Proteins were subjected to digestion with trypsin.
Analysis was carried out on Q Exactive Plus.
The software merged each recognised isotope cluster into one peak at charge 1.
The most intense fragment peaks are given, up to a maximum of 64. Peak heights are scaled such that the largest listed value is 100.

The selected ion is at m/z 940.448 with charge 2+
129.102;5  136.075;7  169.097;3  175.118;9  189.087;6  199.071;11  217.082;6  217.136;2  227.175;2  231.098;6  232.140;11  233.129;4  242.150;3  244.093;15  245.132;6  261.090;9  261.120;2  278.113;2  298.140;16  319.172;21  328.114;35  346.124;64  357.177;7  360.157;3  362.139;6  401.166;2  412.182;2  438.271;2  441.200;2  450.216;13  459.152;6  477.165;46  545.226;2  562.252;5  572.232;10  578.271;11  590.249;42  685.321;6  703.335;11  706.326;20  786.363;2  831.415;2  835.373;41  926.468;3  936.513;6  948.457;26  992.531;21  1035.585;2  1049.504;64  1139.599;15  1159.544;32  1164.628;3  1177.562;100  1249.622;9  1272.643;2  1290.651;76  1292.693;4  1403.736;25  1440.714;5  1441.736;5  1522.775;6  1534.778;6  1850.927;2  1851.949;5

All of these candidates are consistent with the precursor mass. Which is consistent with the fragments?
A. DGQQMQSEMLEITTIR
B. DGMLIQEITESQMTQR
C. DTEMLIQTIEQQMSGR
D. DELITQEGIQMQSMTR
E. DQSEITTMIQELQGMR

C, i.e. DTEMLIQTIEQQMSGR.

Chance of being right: 99%
Fragment assignments: y10 = 1177.562, y11 = 1290.651, b3 = 346.124, y9 = 1049.504, b4 = 477.165, b5 = 590.249, y7 = 835.373, b3-H2O = 328.114, y10-H2O = 1159.544, y8 = 948.457, y12 = 1403.736, y3 = 319.172, y6 = 706.326, y4 = 450.216, y2 = 232.140, b2-H2O = 199.071, b6 = 703.335, y5 = 578.271, y1 = 175.118, EM internal = 261.090, TEM internal = 362.139, ML internal = 245.132, b2 = 217.082, a2 = 189.087, b6-H2O = 685.321, b4-H2O = 459.152, TE internal = 231.098, y13 = 1534.778, a5 = 562.252, IQ internal = 242.150, y11-H2O = 1272.643, ML-CO internal = 217.136, LI internal = 227.175